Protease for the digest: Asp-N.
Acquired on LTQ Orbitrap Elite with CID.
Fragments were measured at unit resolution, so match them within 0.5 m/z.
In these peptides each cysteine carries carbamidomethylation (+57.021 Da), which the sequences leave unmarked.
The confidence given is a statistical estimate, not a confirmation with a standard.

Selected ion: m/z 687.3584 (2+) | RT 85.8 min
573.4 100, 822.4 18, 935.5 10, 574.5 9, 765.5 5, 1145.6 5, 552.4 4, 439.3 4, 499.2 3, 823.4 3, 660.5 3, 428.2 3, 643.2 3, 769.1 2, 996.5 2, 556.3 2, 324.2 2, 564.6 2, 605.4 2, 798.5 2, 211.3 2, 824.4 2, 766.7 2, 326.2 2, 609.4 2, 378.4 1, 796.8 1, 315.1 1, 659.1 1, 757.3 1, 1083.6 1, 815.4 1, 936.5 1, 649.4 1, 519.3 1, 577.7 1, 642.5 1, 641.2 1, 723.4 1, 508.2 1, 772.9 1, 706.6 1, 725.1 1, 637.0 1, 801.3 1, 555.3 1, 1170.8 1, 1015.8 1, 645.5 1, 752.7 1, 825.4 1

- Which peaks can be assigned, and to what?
  765.5: y8
822.4: y9 +G
935.5: y10 +I
1145.6: y12 +PI
573.4: y12^2
439.3: b4
552.4: b5 +I
996.5: b10
823.4: y9 isotope
936.5: y10 isotope

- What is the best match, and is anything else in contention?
  DIPIIGCGGISSGK
Estimated confidence: very high

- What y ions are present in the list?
  y8, y9, y10 and y12.

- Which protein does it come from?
  Dihydroorotate dehydrogenase (quinone), mitochondrial (ura3, P32747), residues 379 to 392.

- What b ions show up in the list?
  b4, b5 and b10.

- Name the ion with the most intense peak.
  The signal at m/z 573.4 corresponds to y12^2, namely the last 12 residues (PIIGCGGISSGK), charge 2+.